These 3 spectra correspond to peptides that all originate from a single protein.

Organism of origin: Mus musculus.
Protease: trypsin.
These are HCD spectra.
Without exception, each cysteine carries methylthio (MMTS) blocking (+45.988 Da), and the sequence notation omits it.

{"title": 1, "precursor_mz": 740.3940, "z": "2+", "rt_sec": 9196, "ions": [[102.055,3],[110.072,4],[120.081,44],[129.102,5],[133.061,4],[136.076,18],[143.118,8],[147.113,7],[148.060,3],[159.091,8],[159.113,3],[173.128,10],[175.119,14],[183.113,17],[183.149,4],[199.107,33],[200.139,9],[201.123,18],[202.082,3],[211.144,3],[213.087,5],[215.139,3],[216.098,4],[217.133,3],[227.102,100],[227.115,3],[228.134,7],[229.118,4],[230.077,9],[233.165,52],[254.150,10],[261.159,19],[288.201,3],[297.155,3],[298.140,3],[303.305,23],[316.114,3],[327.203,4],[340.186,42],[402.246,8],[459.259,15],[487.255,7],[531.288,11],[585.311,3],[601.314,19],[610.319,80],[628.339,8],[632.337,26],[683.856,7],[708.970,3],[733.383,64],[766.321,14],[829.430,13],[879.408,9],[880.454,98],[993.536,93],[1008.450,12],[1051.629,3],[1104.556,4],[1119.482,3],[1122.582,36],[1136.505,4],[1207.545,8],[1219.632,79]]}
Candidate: LFPELFTTENLR, probability 99%
Peak assignments: 102.055 [immonium E], 120.081 [immonium F], 175.119 [y1], 199.107 [PE-CO internal], 200.139 [NL-CO internal], 227.102 [PE internal], 228.134 [NL internal], 233.165 [a2], 261.159 [b2], 288.201 [y2], 340.186 [PEL internal], 402.246 [y3], 459.259 [a4], 487.255 [b4], 531.288 [y4], 601.314 [y10-H2O 2+], 610.319 [y10 2+], 632.337 [y5], 683.856 [y11 2+], 733.383 [y6], 880.454 [y7], 993.536 [y8], 1122.582 [y9], 1219.632 [y10]

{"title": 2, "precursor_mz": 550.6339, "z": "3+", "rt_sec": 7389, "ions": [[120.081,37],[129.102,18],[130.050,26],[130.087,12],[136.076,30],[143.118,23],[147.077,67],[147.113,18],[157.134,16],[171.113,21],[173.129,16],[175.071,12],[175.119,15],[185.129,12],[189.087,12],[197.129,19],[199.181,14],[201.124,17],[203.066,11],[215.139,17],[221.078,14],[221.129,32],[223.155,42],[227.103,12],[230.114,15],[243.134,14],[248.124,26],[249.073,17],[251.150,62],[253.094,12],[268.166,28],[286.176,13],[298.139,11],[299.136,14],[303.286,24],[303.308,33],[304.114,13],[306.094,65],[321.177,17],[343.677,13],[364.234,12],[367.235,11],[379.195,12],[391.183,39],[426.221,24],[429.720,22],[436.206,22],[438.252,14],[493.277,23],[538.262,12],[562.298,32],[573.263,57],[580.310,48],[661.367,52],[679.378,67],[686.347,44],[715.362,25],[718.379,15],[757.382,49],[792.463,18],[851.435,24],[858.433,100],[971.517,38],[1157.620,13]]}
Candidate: HLLESVLTALHDSSK, probability 99%
Peak assignments: 129.102 [y1-H2O], 130.087 [y1-NH3], 147.077 [SS-CO internal], 147.113 [y1], 157.134 [AL-CO internal], 175.071 [SS internal], 185.129 [AL internal], 197.129 [LT-H2O internal], 203.066 [DS internal], 215.139 [LT internal], 223.155 [a2], 243.134 [LE internal], 251.150 [b2], 253.094 [HD internal], 268.166 [LTA-H2O internal], 286.176 [LTA internal], 321.177 [y3], 343.677 [y6 2+], 364.234 [b3], 379.195 [y7 2+], 429.720 [y8 2+], 436.206 [y4], 438.252 [b8-H2O 2+], 493.277 [b4], 562.298 [b5-H2O], 573.263 [y5], 580.310 [b5], 661.367 [b6-H2O], 679.378 [b6], 686.347 [y6], 757.382 [y7], 792.463 [b7], 858.433 [y8], 971.517 [y9], 1157.620 [y11]

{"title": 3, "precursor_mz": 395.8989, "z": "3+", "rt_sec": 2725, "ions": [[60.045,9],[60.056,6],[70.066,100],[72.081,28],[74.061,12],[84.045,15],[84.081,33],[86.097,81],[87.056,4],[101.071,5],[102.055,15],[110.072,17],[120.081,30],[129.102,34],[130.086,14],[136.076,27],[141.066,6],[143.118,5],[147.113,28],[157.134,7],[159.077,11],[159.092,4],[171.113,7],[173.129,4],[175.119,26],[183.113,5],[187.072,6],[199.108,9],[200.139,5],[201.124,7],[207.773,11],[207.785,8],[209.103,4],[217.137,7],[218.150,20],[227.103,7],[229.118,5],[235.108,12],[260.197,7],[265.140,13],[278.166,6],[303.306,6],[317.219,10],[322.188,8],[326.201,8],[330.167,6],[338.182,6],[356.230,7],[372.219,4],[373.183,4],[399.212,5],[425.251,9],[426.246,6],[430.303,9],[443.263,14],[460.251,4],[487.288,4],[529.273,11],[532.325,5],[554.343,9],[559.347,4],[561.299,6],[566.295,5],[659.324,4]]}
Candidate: KQVSPSELVAK, probability 99%
Peak assignments: 60.045 [immonium S], 70.066 [immonium P], 72.081 [immonium V], 74.061 [y1 2+], 84.045 [immonium E-H2O], 84.081 [immonium K-NH3], 86.097 [immonium L/I], 101.071 [immonium Q], 102.055 [immonium E], 120.081 [b2-H2O 2+], 129.102 [y1-H2O], 130.086 [y1-NH3], 143.118 [VA-CO internal], 147.113 [y1], 171.113 [VA internal], 200.139 [y2-H2O], 201.124 [y2-NH3], 218.150 [y2], 317.219 [y3], 330.167 [SEL internal], 356.230 [b3], 372.219 [y7 2+], 425.251 [b4-H2O], 430.303 [y4], 443.263 [b4], 559.347 [y5]

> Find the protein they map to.
BEN domain-containing protein 3 (Bend3, Q6PAL0).

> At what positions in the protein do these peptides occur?
HLLESVLTALHDSSK (40-54), KQVSPSELVAK (226-236), LFPELFTTENLR (744-755).

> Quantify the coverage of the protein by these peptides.
Residue count: 38 covered of 825 total (5%).